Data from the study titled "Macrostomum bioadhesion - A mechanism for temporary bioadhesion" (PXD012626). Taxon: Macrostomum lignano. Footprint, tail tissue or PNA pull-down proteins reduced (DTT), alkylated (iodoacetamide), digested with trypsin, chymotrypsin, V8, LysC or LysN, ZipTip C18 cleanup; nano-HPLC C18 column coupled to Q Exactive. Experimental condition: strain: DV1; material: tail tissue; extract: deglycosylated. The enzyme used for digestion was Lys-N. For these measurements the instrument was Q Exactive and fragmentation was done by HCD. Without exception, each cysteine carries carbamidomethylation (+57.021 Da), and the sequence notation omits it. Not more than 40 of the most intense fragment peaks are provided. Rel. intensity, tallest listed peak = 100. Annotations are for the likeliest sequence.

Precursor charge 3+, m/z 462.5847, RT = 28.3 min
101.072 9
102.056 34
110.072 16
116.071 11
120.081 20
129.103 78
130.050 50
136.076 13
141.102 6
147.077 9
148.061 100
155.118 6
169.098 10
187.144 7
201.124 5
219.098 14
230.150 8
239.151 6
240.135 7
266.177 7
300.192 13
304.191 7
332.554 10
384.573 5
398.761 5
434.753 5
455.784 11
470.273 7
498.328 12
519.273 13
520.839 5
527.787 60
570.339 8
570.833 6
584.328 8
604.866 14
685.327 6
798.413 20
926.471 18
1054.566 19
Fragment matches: 101.072 is immonium Q, 102.056 is immonium E, 130.050 is y1-H2O, 148.061 is y1, 219.098 is y2, 239.151 is b2-H2O, 240.135 is b2-NH3, 434.753 is b7++, 470.273 is b8++, 519.273 is b9-NH3++, 527.787 is b9++, 584.328 is b10++, 1054.566 is b9
Candidates:
1. KQLDRINADLAE | 90%
Modifications: none; Chemical formula: C58H100N18O21; Precursor mass error: +0.9 ppm; Matched intensity: 50%; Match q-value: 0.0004